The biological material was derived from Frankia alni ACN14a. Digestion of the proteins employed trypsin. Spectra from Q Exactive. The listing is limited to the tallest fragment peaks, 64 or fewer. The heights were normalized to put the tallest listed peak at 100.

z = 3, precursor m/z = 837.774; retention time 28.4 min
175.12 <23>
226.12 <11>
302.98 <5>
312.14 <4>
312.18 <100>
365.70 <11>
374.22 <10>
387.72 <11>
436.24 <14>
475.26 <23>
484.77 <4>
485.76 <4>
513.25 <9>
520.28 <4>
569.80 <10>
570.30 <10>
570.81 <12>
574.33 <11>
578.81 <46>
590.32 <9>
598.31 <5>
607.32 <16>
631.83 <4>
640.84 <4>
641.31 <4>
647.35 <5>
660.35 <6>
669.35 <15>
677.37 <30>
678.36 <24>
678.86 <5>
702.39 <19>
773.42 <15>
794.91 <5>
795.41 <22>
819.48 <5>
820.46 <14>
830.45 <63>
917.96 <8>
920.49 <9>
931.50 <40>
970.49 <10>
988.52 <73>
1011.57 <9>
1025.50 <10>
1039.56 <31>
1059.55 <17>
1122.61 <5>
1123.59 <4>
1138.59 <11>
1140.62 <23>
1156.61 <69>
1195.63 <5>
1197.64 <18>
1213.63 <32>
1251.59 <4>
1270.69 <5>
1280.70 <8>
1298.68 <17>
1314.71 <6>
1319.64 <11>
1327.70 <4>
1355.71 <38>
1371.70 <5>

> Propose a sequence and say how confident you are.
1) AGPPRPTPPPATGTGPAGTGAQVTGAAR (99%)

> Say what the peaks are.
988.52 = y_11, 1156.61 = y_13, 830.45 = y_9, 578.81 = y_13++, 931.50 = y_10, 1355.71 = b_15, 1213.63 = y_14, 1039.56 = b_11, 677.37 = b_7, 678.36 = b_15++, 475.26 = y_5, 1140.62 = b_12, 175.12 = y_1, 702.39 = y_7, 1197.64 = b_13, 1059.55 = y_12, 1298.68 = b_14, 607.32 = y_14++, 669.35 = b_15-H2O++, 773.42 = y_8, 436.24 = b_9++, 570.81 = b_12++, 574.33 = y_6, 1138.59 = y_13-H2O, 226.12 = b_3, 387.72 = b_8++, 570.30 = y_13-NH3++, 374.22 = y_4, 569.80 = y_13-H2O++, 970.49 = y_11-H2O, 590.32 = b_13-H2O++, 1011.57 = a_11, 917.96 = y_21++, 660.35 = b_7-NH3, 598.31 = y_14-H2O++, 1371.70 = y_16, 1195.63 = y_14-H2O, 1122.61 = b_12-H2O, 1270.69 = a_14, 485.76 = y_11-H2O++, 1123.59 = b_12-NH3, 640.84 = b_14-H2O++, 520.28 = b_11++, 484.77 = b_10++

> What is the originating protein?
ANTAR domain-containing protein (FRAAL6040, Q0RD10), residues 376 to 403.